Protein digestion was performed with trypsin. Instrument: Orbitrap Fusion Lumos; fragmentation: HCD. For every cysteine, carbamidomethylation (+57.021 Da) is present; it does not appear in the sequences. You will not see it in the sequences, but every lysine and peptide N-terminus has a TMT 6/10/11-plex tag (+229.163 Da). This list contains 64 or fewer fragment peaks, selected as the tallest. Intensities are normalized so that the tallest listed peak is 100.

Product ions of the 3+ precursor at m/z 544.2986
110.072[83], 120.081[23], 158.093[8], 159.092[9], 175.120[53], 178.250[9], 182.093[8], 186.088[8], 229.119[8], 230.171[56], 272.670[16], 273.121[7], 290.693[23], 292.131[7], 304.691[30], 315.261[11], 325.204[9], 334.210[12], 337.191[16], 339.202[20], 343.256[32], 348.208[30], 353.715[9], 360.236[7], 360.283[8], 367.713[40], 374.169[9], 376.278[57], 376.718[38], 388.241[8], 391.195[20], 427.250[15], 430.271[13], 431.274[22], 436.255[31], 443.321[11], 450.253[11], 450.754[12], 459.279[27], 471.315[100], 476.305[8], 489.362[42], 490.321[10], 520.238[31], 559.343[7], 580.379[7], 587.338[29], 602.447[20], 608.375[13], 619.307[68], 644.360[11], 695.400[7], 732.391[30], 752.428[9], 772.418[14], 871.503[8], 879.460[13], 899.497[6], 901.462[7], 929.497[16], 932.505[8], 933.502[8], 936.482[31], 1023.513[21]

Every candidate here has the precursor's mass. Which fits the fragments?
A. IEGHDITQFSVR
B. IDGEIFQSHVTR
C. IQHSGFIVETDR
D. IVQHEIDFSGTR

Option: C; peptide: IQHSGFIVETDR. The b and y ion matches total 2 for A, 2 for B, 17 for C and 2 for D.

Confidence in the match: 99%
Fragment assignments: 110.072 -> immonium H, 120.081 -> immonium F, 158.093 -> y1-17, 175.120 -> y1, 229.119 -> internal VE, 230.171 -> cleaved tag, 273.121 -> y2-17, 292.131 -> internal SGF, 304.691 -> b3^2+, 315.261 -> a1, 339.202 -> b4-18^2+, 343.256 -> b1, 348.208 -> b4^2+, 367.713 -> b5-18^2+, 374.169 -> y3-17, 376.718 -> b5^2+, 391.195 -> y3, 443.321 -> a2, 450.253 -> b6^2+, 450.754 -> b6^2+ isotope, 471.315 -> b2, 520.238 -> y4, 580.379 -> a3, 608.375 -> b3, 619.307 -> y5, 732.391 -> y6, 752.428 -> b5, 871.503 -> a6, 879.460 -> y7, 899.497 -> b6, 936.482 -> y8, 1023.513 -> y9